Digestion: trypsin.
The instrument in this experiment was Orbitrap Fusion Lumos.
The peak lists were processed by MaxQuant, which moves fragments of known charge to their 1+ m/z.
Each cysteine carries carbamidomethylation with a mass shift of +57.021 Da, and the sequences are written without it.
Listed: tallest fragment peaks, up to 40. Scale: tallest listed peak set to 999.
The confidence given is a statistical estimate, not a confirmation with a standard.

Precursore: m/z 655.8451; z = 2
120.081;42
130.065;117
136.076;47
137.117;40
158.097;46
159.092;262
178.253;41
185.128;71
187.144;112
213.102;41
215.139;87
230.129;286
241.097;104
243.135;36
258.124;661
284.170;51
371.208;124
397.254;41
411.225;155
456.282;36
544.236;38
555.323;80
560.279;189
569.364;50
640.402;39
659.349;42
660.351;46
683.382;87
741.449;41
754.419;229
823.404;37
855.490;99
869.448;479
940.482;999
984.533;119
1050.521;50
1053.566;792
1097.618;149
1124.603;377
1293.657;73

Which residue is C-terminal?
K, lysine.

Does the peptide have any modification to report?
Yes, the peptide bears a heavy SILAC label on K12.

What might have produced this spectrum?
WAIADAQSAIEK(+8.01) - confident

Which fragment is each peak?
284.17: y2 | 397.25: y3 | 555.32: y5 | 683.38: y6 | 754.42: y7 | 869.45: y8 | 940.48: y9 | 1053.57: y10 | 1124.60: y11 | 258.12: b2 | 371.21: b3 | 137.12: y1-H2O | 230.13: a2 | 185.13: AI internal | 215.14: IE-CO internal | 243.14: IE internal | 159.09: Imm-W

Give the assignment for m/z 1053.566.
The peak at m/z 1053.566 is assigned to y10, which represents the last 10 residues (IADAQSAIEK), charge 1+.

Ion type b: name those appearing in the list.
b2 and b3.